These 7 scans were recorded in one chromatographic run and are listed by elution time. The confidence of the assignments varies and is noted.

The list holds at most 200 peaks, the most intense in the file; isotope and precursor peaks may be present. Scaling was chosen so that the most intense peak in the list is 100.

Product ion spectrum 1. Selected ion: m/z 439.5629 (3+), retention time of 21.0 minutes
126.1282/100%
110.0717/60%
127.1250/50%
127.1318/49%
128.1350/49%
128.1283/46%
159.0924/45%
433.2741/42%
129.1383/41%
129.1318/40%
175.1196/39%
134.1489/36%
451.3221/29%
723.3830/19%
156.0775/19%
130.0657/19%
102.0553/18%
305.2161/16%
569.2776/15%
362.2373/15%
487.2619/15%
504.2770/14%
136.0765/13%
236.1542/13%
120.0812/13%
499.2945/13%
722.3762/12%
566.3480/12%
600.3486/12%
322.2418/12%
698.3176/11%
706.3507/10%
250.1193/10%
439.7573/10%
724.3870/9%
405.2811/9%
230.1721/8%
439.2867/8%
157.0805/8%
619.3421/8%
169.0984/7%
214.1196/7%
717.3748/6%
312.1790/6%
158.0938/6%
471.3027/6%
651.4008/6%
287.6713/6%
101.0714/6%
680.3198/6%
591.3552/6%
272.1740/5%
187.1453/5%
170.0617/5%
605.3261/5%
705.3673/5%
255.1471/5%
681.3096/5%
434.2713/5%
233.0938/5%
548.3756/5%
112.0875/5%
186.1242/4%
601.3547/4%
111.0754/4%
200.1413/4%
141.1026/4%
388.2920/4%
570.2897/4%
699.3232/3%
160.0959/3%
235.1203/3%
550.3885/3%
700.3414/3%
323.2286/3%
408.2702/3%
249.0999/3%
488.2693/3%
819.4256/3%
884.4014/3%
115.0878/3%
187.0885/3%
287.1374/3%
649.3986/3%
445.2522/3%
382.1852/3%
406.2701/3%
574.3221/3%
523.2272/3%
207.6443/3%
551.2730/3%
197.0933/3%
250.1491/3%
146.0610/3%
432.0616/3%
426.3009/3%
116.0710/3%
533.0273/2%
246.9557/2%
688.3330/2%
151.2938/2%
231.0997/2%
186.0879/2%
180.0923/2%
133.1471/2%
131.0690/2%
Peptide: TLPSMSAEQVPR as its M+1 isotope
Estimated confidence: 55%
Other candidates: -
Matched peaks: 175.1196 [y(1)], 102.0553 [immonium E], 499.2945 [y(4)], 158.0938 [y(1)-NH3], 101.0714 [immonium Q], 272.1740 [y(2)], 187.1453 [a(2)], 255.1471 [y(2)-NH3], 112.0875 [immonium R-NH3], 186.1242 [y(3)²⁺], 551.2730 [y(10)²⁺], 250.1491 [y(4)²⁺], 688.3330 [b(7)]

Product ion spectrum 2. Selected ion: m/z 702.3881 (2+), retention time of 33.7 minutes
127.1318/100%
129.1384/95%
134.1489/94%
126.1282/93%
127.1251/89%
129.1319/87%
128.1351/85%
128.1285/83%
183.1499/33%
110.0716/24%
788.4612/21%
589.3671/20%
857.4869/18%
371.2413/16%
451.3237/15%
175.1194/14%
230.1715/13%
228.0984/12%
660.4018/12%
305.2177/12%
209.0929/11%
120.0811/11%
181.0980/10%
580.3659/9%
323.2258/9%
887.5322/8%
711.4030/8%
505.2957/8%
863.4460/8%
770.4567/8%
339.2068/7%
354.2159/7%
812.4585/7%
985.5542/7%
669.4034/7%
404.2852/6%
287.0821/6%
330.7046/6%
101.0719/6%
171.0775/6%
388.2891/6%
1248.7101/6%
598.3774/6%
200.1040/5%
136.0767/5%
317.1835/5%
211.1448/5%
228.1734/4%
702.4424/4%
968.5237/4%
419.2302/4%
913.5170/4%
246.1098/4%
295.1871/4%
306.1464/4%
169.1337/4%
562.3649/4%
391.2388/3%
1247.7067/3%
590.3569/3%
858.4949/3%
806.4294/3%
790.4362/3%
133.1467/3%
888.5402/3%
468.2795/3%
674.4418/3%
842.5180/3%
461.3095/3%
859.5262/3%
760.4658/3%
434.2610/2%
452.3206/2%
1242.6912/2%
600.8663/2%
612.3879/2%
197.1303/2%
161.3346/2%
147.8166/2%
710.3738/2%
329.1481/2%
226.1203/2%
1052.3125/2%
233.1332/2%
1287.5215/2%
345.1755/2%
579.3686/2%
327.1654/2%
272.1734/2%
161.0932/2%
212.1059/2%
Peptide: Q[Ammonia-loss]PPIQSTAGAVPVR
Estimated confidence: 25%
Other candidates: QPPIQ[Ammonia-loss]STAGAVPVR [10%]
The peaks do not settle the modification site.
Matched peaks (first sequence): 857.4869 [y(9)], 371.2413 [y(3)], 175.1194 [y(1)], 209.0929 [b(2)], 181.0980 [a(2)], 770.4567 [y(8)], 354.2159 [y(3)-NH3], 985.5542 [y(10)], 669.4034 [y(7)], 101.0719 [immonium Q], 968.5237 [y(10)-NH3], 419.2302 [b(4)], 306.1464 [b(3)], 858.4949 [y(9)+i]

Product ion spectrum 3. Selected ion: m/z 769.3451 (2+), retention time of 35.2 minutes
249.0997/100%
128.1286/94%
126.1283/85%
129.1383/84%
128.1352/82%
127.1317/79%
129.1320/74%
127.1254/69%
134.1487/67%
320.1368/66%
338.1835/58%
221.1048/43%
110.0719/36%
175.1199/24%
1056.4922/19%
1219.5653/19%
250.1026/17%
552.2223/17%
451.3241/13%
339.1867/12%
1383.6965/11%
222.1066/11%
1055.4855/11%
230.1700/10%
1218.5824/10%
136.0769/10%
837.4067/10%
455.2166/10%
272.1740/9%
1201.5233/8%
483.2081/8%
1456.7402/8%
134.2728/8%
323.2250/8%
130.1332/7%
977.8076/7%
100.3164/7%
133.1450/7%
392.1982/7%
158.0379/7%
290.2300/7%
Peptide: Q[Ammonia-loss]HAYSMALAEDYR
Estimated confidence: 70%
Other candidates: -
Matched peaks: 249.0997 [b(2)], 320.1368 [b(3)], 338.1835 [y(2)], 221.1048 [a(2)], 110.0719 [immonium H], 175.1199 [y(1)], 250.1026 [b(2)+i], 552.2223 [b(5)-H2O], 339.1867 [y(2)+i], 222.1066 [a(2)+i], 1055.4855 [y(9)], 136.0769 [immonium Y], 837.4067 [y(7)], 1201.5233 [y(10)-NH3]

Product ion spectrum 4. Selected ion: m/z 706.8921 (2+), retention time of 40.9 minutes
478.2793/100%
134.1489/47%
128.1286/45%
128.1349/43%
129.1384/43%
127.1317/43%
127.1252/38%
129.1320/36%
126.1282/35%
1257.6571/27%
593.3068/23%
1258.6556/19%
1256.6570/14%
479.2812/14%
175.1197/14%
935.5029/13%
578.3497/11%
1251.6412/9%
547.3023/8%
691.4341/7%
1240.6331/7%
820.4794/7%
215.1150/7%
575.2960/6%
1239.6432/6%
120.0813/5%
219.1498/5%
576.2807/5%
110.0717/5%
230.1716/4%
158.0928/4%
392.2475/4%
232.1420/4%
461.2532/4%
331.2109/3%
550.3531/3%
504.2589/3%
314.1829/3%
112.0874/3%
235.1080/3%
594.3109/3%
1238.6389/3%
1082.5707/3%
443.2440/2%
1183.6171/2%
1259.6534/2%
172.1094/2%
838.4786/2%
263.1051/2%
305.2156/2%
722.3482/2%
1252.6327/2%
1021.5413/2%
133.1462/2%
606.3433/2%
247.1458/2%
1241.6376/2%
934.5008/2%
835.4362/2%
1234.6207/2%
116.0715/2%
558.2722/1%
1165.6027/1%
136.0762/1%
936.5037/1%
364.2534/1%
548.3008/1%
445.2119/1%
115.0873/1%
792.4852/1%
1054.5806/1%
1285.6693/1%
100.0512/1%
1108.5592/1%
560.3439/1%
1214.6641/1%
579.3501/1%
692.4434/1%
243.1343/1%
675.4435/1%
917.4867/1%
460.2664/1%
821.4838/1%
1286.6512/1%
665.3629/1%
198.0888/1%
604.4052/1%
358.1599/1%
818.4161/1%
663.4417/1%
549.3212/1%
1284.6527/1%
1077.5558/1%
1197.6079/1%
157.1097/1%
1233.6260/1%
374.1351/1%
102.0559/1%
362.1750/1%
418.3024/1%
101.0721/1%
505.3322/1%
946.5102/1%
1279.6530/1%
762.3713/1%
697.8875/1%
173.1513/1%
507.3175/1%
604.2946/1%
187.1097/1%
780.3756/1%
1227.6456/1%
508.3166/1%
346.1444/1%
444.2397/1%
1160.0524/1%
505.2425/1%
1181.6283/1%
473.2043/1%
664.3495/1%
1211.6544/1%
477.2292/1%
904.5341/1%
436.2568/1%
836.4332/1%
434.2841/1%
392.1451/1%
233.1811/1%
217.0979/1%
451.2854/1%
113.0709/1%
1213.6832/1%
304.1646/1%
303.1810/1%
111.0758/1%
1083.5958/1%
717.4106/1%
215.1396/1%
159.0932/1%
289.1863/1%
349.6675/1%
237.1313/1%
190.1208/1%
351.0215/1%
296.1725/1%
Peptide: KLHVVENDFVGR
Estimated confidence: 40%
Other candidates: KLHVVNEDFVGR [5%]
The order of two neighbouring residues is in doubt.
Matched peaks (first sequence): 478.2793 [y(4)], 593.3068 [y(5)], 479.2812 [y(4)+i], 175.1197 [y(1)], 935.5029 [b(8)], 820.4794 [b(7)], 215.1150 [y(2)-NH3], 575.2960 [y(5)-H2O], 120.0813 [immonium F], 576.2807 [y(5)-NH3], 110.0717 [immonium H], 158.0928 [y(1)-NH3], 232.1420 [y(2)], 461.2532 [y(4)-NH3], 331.2109 [y(3)], 314.1829 [y(3)-NH3], 112.0874 [immonium R-NH3], 594.3109 [y(5)+i], 1082.5707 [b(9)], 936.5037 [b(8)+i], 1054.5806 [a(9)], 917.4867 [b(8)-H2O], 460.2664 [y(4)-H2O], 821.4838 [b(7)+i], 157.1097 [y(1)-H2O], 102.0559 [immonium E], 362.1750 [internal DFV], 697.8875 [parent-H2O²⁺], 1181.6283 [b(10)], 111.0758 [immonium H+i]

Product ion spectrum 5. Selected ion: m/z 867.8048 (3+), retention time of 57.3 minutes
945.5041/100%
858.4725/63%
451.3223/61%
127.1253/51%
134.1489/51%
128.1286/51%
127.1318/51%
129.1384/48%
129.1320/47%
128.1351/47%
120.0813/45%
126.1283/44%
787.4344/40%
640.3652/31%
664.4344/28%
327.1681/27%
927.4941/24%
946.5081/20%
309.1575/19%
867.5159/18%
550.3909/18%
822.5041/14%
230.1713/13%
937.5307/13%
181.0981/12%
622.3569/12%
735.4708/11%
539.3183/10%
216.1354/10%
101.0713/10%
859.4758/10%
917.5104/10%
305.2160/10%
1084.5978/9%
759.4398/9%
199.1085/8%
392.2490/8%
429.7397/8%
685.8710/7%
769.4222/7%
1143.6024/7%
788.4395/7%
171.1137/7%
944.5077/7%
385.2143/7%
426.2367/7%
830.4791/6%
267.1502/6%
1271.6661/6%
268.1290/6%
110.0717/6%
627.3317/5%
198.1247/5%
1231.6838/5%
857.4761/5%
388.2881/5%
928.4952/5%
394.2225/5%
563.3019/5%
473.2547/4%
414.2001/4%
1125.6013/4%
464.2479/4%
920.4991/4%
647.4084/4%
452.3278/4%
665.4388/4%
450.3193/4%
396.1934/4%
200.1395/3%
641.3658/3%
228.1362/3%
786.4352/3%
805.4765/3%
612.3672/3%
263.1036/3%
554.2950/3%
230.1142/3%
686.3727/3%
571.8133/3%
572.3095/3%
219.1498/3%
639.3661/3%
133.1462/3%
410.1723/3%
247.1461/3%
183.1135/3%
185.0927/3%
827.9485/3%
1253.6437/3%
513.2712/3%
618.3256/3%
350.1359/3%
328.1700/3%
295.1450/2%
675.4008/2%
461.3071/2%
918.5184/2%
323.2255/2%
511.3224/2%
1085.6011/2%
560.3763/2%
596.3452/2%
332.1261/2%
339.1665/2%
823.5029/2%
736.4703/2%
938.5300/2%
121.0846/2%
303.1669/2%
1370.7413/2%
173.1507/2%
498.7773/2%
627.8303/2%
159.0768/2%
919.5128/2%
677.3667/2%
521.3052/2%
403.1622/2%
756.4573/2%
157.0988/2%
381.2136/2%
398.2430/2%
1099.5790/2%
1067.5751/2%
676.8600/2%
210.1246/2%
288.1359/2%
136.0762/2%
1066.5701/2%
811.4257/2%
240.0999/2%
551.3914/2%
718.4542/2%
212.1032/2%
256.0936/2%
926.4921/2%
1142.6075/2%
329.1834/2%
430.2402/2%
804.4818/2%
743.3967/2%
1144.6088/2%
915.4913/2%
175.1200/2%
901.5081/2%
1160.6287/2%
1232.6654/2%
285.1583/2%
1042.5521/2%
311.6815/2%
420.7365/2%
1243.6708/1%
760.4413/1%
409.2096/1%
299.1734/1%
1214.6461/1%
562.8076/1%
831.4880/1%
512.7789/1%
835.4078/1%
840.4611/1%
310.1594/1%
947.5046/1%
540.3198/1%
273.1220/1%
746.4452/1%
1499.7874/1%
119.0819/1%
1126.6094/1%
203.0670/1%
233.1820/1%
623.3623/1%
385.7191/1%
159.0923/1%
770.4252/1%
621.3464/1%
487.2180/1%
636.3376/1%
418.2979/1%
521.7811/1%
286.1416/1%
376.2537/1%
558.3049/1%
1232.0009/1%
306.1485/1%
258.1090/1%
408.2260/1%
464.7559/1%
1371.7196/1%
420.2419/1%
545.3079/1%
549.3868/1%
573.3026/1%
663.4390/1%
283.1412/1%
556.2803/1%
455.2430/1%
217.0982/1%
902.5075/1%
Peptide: no confident match

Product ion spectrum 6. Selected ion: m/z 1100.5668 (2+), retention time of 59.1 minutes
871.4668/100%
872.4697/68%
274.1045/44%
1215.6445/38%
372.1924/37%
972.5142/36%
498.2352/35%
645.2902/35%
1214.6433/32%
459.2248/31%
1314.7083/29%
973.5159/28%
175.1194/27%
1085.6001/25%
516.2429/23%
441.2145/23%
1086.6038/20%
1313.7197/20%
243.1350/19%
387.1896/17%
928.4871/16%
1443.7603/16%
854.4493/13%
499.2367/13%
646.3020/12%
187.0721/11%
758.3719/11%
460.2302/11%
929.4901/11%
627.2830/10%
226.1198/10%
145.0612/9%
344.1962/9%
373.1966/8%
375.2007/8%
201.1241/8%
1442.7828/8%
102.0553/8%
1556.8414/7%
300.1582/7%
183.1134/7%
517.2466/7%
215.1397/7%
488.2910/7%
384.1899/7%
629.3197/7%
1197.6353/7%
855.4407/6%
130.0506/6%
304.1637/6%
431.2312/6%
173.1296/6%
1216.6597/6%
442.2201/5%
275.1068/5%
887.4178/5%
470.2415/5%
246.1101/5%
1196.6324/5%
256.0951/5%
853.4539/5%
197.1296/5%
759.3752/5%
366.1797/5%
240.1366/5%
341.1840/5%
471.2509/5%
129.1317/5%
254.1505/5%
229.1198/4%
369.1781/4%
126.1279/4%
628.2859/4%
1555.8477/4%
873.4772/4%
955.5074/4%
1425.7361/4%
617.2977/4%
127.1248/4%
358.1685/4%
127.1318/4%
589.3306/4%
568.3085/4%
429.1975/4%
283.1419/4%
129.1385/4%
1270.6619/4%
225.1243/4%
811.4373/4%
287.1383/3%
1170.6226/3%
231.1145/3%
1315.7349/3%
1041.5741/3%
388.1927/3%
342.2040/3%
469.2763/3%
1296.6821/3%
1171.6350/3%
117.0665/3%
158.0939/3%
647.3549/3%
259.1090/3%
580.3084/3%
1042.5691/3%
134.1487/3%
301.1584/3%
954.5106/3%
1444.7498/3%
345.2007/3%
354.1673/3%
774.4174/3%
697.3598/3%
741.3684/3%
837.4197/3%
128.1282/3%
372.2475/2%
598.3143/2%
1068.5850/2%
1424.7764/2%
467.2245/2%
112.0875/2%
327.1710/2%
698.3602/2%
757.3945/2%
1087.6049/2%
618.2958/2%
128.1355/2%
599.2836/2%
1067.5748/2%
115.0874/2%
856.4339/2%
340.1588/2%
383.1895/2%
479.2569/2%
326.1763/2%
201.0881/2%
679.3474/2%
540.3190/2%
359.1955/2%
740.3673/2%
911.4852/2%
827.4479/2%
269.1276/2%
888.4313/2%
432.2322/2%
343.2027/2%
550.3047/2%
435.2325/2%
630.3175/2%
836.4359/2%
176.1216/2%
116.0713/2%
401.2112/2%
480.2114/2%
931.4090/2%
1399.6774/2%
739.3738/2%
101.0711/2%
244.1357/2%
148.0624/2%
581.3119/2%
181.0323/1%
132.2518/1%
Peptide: Q[Ammonia-loss]FLSGELEVELTPQGTLAER
Estimated confidence: 65%
Other candidates: -
Matched peaks: 871.4668 [y(8)], 872.4697 [y(8)+i], 274.1045 [internal SGE], 1215.6445 [y(11)+i], 372.1924 [b(3)], 972.5142 [y(9)], 498.2352 [b(5)-H2O], 645.2902 [b(6)], 1214.6433 [y(11)], 459.2248 [b(4)], 973.5159 [y(9)+i], 175.1194 [y(1)], 1085.6001 [y(10)], 516.2429 [b(5)], 441.2145 [b(4)-H2O], 1086.6038 [y(10)+i], 1313.7197 [y(12)], 243.1350 [internal EL], 387.1896 [internal LSGE], 854.4493 [y(8)-NH3], 499.2367 [b(5)-H2O+i], 187.0721 [internal GE], 758.3719 [b(7)], 460.2302 [b(4)+i], 627.2830 [b(6)-H2O], 226.1198 [internal PQ], 145.0612 [internal SG], 344.1962 [a(3)], 373.1966 [b(3)+i], 375.2007 [y(3)], 201.1241 [internal LS], 102.0553 [immonium E], 1556.8414 [y(14)+i], 300.1582 [internal GEL], 183.1134 [internal LS-H2O], 517.2466 [b(5)+i], 215.1397 [internal LT], 488.2910 [y(4)], 384.1899 [internal TPQG], 629.3197 [y(6)-NH3], 1197.6353 [y(11)-H2O+i], 304.1637 [y(2)], 431.2312 [a(4)], 173.1296 [internal LS-CO], 442.2201 [b(4)-H2O+i], 275.1068 [internal SGE+i], 887.4178 [b(8)], 1196.6324 [y(11)-H2O], 256.0951 [internal SGE-H2O], 853.4539 [y(8)-H2O], 197.1296 [internal LT-H2O], 759.3752 [b(7)+i], 229.1198 [internal EV], 628.2859 [b(6)-H2O+i], 1555.8477 [y(14)], 873.4772 [y(8)+2i], 1425.7361 [y(13)-NH3], 617.2977 [a(6)], 358.1685 [y(3)-NH3], 589.3306 [y(5)], 568.3085 [internal PQGTLA], 429.1975 [internal GELE], 283.1419 [internal PQG], 225.1243 [internal EL-H2O], 287.1383 [y(2)-NH3], 231.1145 [a(2)], 388.1927 [internal LSGE+i], 342.2040 [internal LEV], 1296.6821 [y(12)-NH3], 117.0665 [internal SG-CO], 158.0939 [y(1)-NH3], 259.1090 [b(2)], 301.1584 [internal GEL+i], 954.5106 [y(9)-H2O], 345.2007 [a(3)+i], 774.4174 [y(7)], 1068.5850 [y(10)-NH3], 112.0875 [immonium R-NH3], 757.3945 [y(7)-NH3], 1087.6049 [y(10)+2i], 618.2958 [a(6)+i], 201.0881 [internal AE], 740.3673 [b(7)-H2O], 432.2322 [a(4)+i], 630.3175 [y(6)-NH3+i], 176.1216 [y(1)+i], 101.0711 [immonium Q], 244.1357 [internal EL+i]

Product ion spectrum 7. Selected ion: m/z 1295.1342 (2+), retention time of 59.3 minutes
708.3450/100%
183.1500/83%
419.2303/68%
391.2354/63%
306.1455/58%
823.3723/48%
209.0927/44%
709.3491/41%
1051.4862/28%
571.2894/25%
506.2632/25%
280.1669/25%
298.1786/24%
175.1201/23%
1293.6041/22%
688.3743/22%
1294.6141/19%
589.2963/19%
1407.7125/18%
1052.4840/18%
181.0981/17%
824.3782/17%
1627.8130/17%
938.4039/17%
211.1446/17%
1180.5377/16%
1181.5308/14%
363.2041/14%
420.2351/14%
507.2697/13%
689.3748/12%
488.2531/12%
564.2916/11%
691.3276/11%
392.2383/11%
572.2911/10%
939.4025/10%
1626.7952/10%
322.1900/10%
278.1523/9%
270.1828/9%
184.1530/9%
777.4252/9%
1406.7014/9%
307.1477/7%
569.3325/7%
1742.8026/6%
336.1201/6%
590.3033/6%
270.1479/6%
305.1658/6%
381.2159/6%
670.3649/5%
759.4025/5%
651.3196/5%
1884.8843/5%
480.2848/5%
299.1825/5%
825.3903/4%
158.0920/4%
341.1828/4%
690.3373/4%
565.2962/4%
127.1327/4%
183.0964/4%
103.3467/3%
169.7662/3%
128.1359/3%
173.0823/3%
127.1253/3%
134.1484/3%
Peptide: Q[Ammonia-loss]PPLSTVAADGYILELDDGSGGQFR
Estimated confidence: 65%
Other candidates: -
Matched peaks: 708.3450 [y(7)], 183.1500 [internal PL-CO], 419.2303 [b(4)], 391.2354 [a(4)], 306.1455 [b(3)], 823.3723 [y(8)], 209.0927 [b(2)], 709.3491 [y(7)+i], 1051.4862 [y(10)], 506.2632 [b(5)], 280.1669 [internal PLS-H2O], 298.1786 [internal PLS], 175.1201 [y(1)], 688.3743 [b(7)-H2O], 589.2963 [b(6)-H2O], 1052.4840 [y(10)+i], 181.0981 [a(2)], 824.3782 [y(8)+i], 938.4039 [y(9)], 211.1446 [internal PL], 1180.5377 [y(11)], 1181.5308 [y(11)+i], 420.2351 [b(4)+i], 507.2697 [b(5)+i], 689.3748 [b(7)-H2O+i], 488.2531 [b(5)-H2O], 564.2916 [y(5)], 691.3276 [y(7)-NH3], 392.2383 [a(4)+i], 939.4025 [y(9)+i], 1626.7952 [y(15)], 322.1900 [y(2)], 278.1523 [a(3)], 184.1530 [internal PL-CO+i], 777.4252 [b(8)], 1406.7014 [y(13)], 307.1477 [b(3)+i], 569.3325 [internal PLSTVA], 336.1201 [internal DGY], 590.3033 [b(6)-H2O+i], 305.1658 [y(2)-NH3], 759.4025 [b(8)-H2O], 651.3196 [y(6)], 299.1825 [internal PLS+i], 158.0920 [y(1)-NH3], 690.3373 [y(7)-H2O], 565.2962 [y(5)+i]

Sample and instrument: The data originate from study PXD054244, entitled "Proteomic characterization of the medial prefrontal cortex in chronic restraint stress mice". In terms of species, the sample is from Mus musculus. Sample conditions: material: medial prefrontal cortex. The peptides come from proteins digested with trypsin. Data acquired on Orbitrap Fusion Lumos.